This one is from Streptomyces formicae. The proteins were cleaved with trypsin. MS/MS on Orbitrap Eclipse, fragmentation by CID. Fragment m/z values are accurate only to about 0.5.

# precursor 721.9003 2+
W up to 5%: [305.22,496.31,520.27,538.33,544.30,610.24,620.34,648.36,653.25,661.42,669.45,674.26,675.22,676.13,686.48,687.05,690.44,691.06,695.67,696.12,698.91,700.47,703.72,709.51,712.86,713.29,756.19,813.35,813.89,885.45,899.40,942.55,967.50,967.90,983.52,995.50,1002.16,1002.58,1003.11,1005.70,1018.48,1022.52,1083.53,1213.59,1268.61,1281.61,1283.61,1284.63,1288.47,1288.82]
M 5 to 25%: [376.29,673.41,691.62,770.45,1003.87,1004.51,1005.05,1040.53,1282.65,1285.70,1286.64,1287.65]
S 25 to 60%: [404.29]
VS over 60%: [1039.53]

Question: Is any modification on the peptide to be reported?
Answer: Yes, as follows: a TMTpro tag on the N-terminus.

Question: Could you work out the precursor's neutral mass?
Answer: 1441.786 Da, obtained as 2 × (m/z − 1.00728).

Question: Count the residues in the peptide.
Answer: It contains 12 residues.

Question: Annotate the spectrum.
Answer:
  544.30 y6+
  673.41 y7+
  885.45 y9+
  942.55 y10+
  1039.53 y11+
  404.29 b1+
  899.40 b6+
  1083.53 b8+
  1268.61 b11+
  1022.52 y11-NH3+
  376.29 a1+
  712.86 parent-H2O++
  674.26 y7+ 13C
  1040.53 y11+ 13C

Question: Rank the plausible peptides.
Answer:
  (tmtpro)-VPGPDELAGGAR, very strong, 99%

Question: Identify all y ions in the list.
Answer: y6, y7, y9, y10 and y11.

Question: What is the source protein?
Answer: non-specific serine/threonine protein kinase (KY5_3133c, A0A291Q8W1), residues 333 to 344.

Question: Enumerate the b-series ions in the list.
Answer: b1, b6, b8 and b11.

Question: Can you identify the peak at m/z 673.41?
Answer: The peak at m/z 673.41 belongs to y7+, i.e. the last 7 residues (ELAGGAR), charge 1+.